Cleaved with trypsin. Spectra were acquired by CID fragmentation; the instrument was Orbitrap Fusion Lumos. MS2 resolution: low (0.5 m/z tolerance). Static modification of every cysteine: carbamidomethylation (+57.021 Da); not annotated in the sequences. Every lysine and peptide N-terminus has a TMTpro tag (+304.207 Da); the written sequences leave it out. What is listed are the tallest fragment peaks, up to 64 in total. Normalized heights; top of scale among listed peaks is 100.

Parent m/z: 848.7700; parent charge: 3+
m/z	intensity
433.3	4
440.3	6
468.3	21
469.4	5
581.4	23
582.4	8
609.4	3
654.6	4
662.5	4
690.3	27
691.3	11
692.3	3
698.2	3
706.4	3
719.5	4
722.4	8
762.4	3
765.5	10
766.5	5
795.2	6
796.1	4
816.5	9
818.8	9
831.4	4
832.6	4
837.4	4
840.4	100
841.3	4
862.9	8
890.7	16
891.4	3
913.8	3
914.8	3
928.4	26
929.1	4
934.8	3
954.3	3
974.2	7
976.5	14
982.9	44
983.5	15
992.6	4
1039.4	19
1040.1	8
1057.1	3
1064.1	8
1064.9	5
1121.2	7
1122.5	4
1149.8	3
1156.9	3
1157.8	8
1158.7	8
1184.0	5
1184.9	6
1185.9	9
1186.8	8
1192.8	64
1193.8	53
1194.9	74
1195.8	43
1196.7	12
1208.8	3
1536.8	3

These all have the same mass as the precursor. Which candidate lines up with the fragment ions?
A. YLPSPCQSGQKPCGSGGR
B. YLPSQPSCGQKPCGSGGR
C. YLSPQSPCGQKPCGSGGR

Pick A, YLPSPCQSGQKPCGSGGR. Match counts for b and y ions: 17 for A, 14 for B and 14 for C.

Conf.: near certain, 99%
Peak assignments: 433.3 = y5, 440.3 = a1, 468.3 = b1, 469.4 = b1 13C, 581.4 = b2, 582.4 = b2 13C, 690.3 = y7, 691.3 = y7 13C, 765.5 = b4, 766.5 = b4 13C, 890.7 = y14²⁺, 928.4 = b11²⁺, 976.5 = b12²⁺, 982.9 = y16²⁺, 1039.4 = y17²⁺, 1122.5 = y8, 1185.9 = b17²⁺